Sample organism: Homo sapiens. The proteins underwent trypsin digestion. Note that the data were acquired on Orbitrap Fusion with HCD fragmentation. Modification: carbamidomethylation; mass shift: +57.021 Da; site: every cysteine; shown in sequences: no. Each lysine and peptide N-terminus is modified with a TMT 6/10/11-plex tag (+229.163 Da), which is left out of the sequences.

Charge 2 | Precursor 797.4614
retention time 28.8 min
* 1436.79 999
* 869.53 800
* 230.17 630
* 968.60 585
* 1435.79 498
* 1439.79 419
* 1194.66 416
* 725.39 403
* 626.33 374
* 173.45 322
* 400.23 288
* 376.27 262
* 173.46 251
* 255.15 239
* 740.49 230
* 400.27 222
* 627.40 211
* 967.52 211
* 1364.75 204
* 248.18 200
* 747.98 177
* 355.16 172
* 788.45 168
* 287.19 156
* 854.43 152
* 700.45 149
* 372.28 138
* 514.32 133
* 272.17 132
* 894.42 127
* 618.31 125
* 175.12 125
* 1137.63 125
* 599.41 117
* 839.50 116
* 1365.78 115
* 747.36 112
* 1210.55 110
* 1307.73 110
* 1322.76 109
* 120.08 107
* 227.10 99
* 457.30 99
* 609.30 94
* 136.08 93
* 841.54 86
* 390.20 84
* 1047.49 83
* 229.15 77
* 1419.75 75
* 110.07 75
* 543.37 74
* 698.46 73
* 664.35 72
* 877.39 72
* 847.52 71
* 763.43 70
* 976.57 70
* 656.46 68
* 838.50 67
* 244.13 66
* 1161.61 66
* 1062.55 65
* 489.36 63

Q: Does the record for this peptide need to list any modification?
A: No, none.

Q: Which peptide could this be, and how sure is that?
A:
1) GLGGLLEVPEQPR | very strong, 99%

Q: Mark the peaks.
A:
175.12 y1
227.10 internal-PE
230.17 intact tag
255.15 y2-NH3
272.17 y2
287.19 b1
355.16 internal-PEQ
372.28 a2
400.23 y3
400.27 b2
457.30 b3
514.32 b4
599.41 a5
609.30 y5-NH3
626.33 y5
627.40 b5
725.39 y6
740.49 b6
788.45 precursor-H2O++
841.54 a7
854.43 y7
869.53 b7
967.52 y8
968.60 b8
1137.63 y10
1307.73 y12
1322.76 b11

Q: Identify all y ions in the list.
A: y1, y2, y3, y5, y6, y7, y8, y10 and y12.

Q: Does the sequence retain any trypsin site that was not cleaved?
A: Missed sites: 0.

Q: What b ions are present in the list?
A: b1, b2, b3, b4, b5, b6, b7, b8 and b11.